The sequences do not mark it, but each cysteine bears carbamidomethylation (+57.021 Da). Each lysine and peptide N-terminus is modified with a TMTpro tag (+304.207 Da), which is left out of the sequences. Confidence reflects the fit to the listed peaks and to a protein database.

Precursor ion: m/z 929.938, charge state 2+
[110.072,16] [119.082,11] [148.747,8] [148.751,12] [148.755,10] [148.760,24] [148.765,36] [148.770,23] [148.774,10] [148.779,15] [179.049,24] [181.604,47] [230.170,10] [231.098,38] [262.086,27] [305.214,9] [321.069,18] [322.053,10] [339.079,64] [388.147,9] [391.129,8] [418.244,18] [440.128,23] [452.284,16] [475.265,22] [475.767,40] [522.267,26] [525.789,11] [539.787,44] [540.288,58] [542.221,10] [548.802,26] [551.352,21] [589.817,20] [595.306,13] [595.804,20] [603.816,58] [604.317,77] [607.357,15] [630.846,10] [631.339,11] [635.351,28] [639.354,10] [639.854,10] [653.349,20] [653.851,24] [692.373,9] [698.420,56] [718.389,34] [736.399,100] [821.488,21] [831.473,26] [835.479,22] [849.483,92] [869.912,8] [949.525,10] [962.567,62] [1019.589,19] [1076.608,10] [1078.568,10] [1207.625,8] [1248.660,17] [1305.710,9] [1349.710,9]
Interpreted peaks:
110.072	immonium H
231.098	y(2)
305.214	cleaved tag
391.129	y(3)
452.284	b(1)
539.787	b(6)(2+)
540.288	b(6)(2+)+i
551.352	b(2)
595.306	b(7)-NH3(2+)
603.816	b(7)(2+)
604.317	b(7)(2+)+i
653.349	b(8)(2+)
653.851	b(8)(2+)+i
698.420	b(3)
835.479	b(4)
949.525	b(5)
1078.568	b(6)
Possible identities:
1. FVFHNEQVYCPD: 0.99
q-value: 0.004; Protein match: Four and a half LIM domains protein 1 (Fhl1, P97447); Location: 264-275; Organism: Mus musculus; Cleavage: one end was not made by the enzyme; Order not shown by the fragments: P11-D12

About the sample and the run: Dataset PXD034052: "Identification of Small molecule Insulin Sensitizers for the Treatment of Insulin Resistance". Sample origin: Mus musculus. Recorded for this sample: multiplex: pooled TMTpro-16plex channels of mixed experimental conditions. Digestion was done with trypsin. The spectra come from Orbitrap Eclipse, and fragmentation was by HCD.